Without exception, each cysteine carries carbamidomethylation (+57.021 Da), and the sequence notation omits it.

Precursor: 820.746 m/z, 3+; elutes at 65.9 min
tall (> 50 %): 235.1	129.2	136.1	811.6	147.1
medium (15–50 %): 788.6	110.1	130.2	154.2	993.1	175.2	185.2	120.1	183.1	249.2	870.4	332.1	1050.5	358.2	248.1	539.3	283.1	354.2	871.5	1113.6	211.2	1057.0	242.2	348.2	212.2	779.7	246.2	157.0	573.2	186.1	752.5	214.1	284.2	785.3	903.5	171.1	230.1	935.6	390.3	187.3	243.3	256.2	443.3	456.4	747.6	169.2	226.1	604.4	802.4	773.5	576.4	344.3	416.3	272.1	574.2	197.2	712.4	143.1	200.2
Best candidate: SM[+15.9949]IQNEATRPLVFSPAYYQTK (firm, 99%)
Modifications: oxidation on M2; Chemical formula: C110H170N28O34S; Explained intensity: 29%; Bonds covered: 8 of 20; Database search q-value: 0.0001; Observed mass: 2459.216 Da; Residues the ladder does not order: S1-M2, N5-F13, P15-Y17, Y18-Q19
Peaks accounted for:
ion	m/z
Imm-F	120.1
Imm-Y	136.1
y1	147.1
y2-H2O	230.1
b2	235.1
y2	248.1
b3	348.2
y4	539.3
b5-NH3 or b10++	573.2
b13++	752.5
y7	870.4
y17++	993.1
y18++	1057.0
y19++	1113.6

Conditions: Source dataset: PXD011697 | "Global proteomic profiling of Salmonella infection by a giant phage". The sample comes from Salmonella phage SPN3US. Experimental condition: material: cells; medium: M9CA medium with glucose. The enzyme used for digestion was trypsin. The mass spectrometer was Orbitrap Fusion Lumos. Expect fragment mass errors of up to 0.5 m/z.